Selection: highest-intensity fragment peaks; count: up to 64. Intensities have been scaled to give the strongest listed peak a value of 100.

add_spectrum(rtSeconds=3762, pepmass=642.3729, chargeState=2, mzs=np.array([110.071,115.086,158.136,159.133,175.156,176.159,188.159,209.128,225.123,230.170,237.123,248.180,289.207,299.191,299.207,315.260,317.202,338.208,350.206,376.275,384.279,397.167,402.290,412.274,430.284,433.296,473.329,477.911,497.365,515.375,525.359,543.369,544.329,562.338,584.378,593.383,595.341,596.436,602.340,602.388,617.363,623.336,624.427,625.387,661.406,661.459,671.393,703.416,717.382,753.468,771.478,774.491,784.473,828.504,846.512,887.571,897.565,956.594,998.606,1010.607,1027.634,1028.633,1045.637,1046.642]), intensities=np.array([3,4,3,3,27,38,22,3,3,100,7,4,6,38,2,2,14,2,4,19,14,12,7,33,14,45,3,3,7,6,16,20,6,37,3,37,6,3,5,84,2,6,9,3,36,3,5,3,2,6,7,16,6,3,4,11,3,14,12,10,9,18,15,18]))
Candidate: (tmt)-S(ph)LIVEGK(tmt)
Certainty: tentative
Could also be: (tmt)-S(ph)ILVEGK(tmt) - tentative
These differ only by I and L, which have the same mass.
Observed mass: 1282.731 Da
Peak labels under the best match:
- 376.275: y1
- 433.296: y2
- 562.338: y3
- 661.406: y4
- 774.491: y5
- 887.571: y6
- 397.167: b1
- 623.336: b3
- 544.329: y3-H2O
- 412.274: b2-H3PO4
- 525.359: b3-H3PO4
- 624.427: b4-H3PO4
- 753.468: b5-H3PO4
- 595.341: a3
- 593.383: precursor-H3PO4++
- 230.170: tag ion

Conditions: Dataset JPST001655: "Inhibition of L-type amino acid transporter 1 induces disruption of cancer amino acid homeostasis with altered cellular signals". This one is from Homo sapiens. Conditions of this sample: material: biliary tract cancer cells; strain: KKU-100; time: 30 min; extract: Fe(III)-IMAC phosphopeptide enrichment. Proteolysis: trypsin. Recorded on Q Exactive.